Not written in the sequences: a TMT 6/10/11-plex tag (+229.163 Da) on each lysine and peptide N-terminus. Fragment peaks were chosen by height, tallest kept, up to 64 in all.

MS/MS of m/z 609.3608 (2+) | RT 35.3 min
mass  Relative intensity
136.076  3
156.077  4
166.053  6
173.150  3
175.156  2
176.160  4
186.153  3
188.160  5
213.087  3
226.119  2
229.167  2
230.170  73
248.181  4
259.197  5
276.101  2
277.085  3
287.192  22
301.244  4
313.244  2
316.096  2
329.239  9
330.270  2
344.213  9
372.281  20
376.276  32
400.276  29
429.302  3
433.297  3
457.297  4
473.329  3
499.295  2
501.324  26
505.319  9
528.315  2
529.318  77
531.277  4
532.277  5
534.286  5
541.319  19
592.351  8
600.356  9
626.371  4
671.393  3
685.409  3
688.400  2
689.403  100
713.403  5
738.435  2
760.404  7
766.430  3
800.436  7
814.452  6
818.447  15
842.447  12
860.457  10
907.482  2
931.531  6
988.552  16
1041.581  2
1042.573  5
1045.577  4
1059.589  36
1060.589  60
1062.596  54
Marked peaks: 376.276 y1, 505.319 y2, 592.351 y3, 689.403 y4, 818.447 y5, 931.531 y6, 287.192 b1, 400.276 b2, 529.318 b3, 626.371 b4, 713.403 b5, 842.447 b6, 671.393 y4-H2O, 800.436 y5-H2O, 259.197 a1, 372.281 a2, 501.324 a3, 685.409 a5, 814.452 a6, 600.356 precursor-H2O(2+), 230.170 whole tag
Candidates:
1. GLEPSEK (prob. 0.99)
PTMs: only the fixed ones | Formula: C48[13C]8H94N10[15N]2O17 | Theoretical neutral mass: 1216.7069 Da | Mass error: +0.1 ppm | Explained intensity: 59% | Backbone bonds with an ion: 6 of 6 | Protein match: Integrin alpha-PS1 (mew, Q24247) | Location: 746-752 | Measured neutral mass: 1216.707 Da | Stretches of unproven order: none

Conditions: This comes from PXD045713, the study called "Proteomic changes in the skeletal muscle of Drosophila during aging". The sample analysed here came from Drosophila melanogaster. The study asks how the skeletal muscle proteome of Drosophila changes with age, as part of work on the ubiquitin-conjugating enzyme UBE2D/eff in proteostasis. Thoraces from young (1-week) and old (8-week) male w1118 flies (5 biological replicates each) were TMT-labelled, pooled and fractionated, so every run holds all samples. Recorded for this sample: run type: fraction series; strain: w1118; material: thorax (skeletal muscle), male; mixed conditions: age 1 week and 8 weeks; fraction: 9. Proteolysis was carried out with trypsin. Instrument and fragmentation method: Orbitrap Fusion, HCD.